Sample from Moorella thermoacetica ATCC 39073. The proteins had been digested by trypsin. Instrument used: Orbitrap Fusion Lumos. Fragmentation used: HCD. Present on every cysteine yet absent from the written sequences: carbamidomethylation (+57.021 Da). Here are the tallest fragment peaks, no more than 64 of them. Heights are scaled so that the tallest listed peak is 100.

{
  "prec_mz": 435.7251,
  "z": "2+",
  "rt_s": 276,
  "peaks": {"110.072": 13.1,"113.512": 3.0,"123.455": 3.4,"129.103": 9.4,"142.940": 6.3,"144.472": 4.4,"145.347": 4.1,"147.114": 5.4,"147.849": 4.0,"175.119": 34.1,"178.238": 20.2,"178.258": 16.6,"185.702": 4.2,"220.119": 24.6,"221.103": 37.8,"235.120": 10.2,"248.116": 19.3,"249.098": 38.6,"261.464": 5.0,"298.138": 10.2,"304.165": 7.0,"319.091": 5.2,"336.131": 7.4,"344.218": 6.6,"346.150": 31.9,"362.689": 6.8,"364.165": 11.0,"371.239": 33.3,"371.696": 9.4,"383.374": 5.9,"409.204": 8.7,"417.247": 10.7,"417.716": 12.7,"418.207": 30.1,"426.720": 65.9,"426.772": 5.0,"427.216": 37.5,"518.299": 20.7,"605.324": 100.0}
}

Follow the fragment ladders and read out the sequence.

The precursor is at m/z 435.7251, its charge is 2+, and its neutral mass is 869.436 Da.

y-ion ladder, read starting at the C-terminus, from H2O plus a proton (19.018):
y1 175.119: +156.101 = R
y2 304.165: +129.046 = E
y3 417.247: +113.082 = L/I
y4 518.299: +101.052 = T
y5 605.324: +87.025 = S
Last y ion to whole peptide (MH+): 265.12 = a mass that would fit H + Q

These singly charged ions give only part of the sequence: (265.12 Da)STLER. L = Leu or Ile.

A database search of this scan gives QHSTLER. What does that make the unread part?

QH accounts for the 265.12 gap (calc. 265.117).
The peptide's calculated mass is 869.436 Da.

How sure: firm, 99%
Annotation: 110.072 -> immonium H | 175.119 -> y1 | 248.116 -> b2-H2O | 249.098 -> b2-NH3 | 304.165 -> y2 | 336.131 -> b3-NH3 | 362.689 -> y6-H2O^2+ | 371.696 -> y6^2+ | 417.247 -> y3 | 426.720 -> parent-H2O^2+ | 427.216 -> parent-NH3^2+ | 518.299 -> y4 | 605.324 -> y5